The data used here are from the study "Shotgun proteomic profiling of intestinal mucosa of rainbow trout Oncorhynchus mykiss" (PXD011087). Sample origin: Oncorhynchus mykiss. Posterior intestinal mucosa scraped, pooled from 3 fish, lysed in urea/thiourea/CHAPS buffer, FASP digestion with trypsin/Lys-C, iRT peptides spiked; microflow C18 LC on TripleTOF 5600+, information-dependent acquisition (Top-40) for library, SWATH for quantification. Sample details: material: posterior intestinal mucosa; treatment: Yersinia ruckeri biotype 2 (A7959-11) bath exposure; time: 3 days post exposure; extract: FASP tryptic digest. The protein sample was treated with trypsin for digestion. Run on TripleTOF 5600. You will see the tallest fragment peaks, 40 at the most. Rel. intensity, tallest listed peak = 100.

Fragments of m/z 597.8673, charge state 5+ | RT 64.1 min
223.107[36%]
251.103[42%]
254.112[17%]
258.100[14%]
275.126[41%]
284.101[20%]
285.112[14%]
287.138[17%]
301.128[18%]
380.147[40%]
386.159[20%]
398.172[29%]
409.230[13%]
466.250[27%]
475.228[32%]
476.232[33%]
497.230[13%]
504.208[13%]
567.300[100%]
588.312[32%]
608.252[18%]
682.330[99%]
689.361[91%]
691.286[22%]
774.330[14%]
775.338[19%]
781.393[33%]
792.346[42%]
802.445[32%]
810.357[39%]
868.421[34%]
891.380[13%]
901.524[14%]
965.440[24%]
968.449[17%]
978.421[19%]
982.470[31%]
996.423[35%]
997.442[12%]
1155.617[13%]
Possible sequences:
1. HHEGFTTWPSSYSWNWNSVDTGPHR | 0.90
Modified residues: none | Elemental formula: C135H177N39O40 | Monoisotopic mass: 2984.3015 Da | Cleavages seen: 11 of 24 | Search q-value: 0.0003 | Protein match: Alpha-L-fucosidase (LOC110496904, A0A8C7VAG6)
Fragment assignments:
223.107[36%] = int SY-28
251.103[42%] = int SY
254.112[17%] = ?
258.100[14%] = ?
275.126[41%] = b2
284.101[20%] = ?
285.112[14%] = ?
287.138[17%] = ?
301.128[18%] = int WN
380.147[40%] = ?
386.159[20%] = b3-18
398.172[29%] = ?
409.230[13%] = y3
466.250[27%] = y4
475.228[32%] = ?
476.232[33%] = ?
497.230[13%] = ?
504.208[13%] = ?
567.300[100%] = y5
588.312[32%] = ?
608.252[18%] = b5
682.330[99%] = y6
689.361[91%] = ?
691.286[22%] = b6-18
774.330[14%] = ?
775.338[19%] = ?
781.393[33%] = y7
792.346[42%] = b7-18
802.445[32%] = ?
810.357[39%] = b7
868.421[34%] = y8
891.380[13%] = ?
901.524[14%] = ?
965.440[24%] = y9-17
968.449[17%] = ?
978.421[19%] = b8-18
982.470[31%] = y9
996.423[35%] = b8
997.442[12%] = ?
1155.617[13%] = ?